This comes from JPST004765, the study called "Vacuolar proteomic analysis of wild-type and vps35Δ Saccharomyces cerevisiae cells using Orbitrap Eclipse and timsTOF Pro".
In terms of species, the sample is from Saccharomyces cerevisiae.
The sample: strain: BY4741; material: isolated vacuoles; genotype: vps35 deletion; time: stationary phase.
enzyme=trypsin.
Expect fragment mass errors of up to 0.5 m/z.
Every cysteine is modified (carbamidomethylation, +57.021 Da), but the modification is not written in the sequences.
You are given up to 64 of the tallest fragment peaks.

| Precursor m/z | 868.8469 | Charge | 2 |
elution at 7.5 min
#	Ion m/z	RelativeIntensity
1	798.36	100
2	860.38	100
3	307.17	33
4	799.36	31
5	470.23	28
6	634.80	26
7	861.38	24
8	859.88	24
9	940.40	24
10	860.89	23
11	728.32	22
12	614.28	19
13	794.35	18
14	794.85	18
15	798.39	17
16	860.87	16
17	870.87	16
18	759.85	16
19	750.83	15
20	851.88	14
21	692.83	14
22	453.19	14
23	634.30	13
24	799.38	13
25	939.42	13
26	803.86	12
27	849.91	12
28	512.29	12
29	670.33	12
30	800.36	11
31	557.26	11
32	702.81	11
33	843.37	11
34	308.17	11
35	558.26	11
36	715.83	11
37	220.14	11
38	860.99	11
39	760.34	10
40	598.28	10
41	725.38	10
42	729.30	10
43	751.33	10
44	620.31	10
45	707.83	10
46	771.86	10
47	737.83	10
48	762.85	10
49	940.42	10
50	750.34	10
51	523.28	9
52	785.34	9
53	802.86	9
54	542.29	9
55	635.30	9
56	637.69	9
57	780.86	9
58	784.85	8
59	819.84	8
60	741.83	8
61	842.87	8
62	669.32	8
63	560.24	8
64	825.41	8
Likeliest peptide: SDVTHEEPNNGSYSSN 90%
Theoretical neutral mass: 1735.6922 Da
Error: -7.4 ppm
Matched intensity: 30%
Bonds covered: 8 of 15
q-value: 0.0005
Taxon: Saccharomyces cerevisiae
Peptide ends: one end was not made by the enzyme
Matched peaks: 798.36 = b(7)+ | 307.17 = y(3)+ | 470.23 = y(4)+ | 859.88 = precursor-H2O++ | 728.32 = y(7)+ | 614.28 = y(6)+ | 453.19 = y(4)-NH3+ | 939.42 = y(9)+ | 512.29 = a(5)+ | 557.26 = y(5)+ | 220.14 = y(2)+ | 729.30 = y(7)+ iso1 | 669.32 = b(6)+ | 825.41 = y(15)++ or y(8)-NH3+